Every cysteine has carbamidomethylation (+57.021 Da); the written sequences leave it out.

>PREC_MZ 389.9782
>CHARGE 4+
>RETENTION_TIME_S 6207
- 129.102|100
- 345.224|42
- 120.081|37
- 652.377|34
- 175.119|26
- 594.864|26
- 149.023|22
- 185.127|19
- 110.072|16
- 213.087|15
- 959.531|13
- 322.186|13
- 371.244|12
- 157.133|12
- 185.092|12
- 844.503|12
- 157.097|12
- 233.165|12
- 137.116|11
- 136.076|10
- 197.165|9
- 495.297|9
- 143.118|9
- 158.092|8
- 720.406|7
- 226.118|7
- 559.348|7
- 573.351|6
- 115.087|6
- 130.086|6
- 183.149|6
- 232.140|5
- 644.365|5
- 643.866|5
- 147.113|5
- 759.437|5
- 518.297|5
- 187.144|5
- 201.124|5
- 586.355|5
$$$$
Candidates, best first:
* GVPDAKIRIFDLGR (99%)
PTMs: none
Theoretical neutral mass: 1555.8835 Da
Intensity explained: 61%
Order taken from the database: G1-V2, I7-R8, I9-D11
Peaks accounted for: [(120.08, "F immonium"), (129.10, "a2"), (157.10, "b2"), (158.09, "y1-17"), (175.12, "y1"), (185.09, "internal PD-28"), (213.09, "internal PD"), (232.14, "y2"), (345.22, "y3"), (495.30, "y8(2+)"), (559.35, "y9(2+)"), (586.36, "y10-17(2+)"), (594.86, "y10(2+)"), (643.87, "y11-17(2+)"), (644.37, "y11-17(2+) M+1"), (652.38, "y11(2+)"), (720.41, "y6")]

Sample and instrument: The specimen is from Homo sapiens. Experimental condition: material: breast tumour tissue (FFPE) spiked with super-SILAC mix. Proteins were subjected to digestion with trypsin. Ion dissociation was performed by HCD.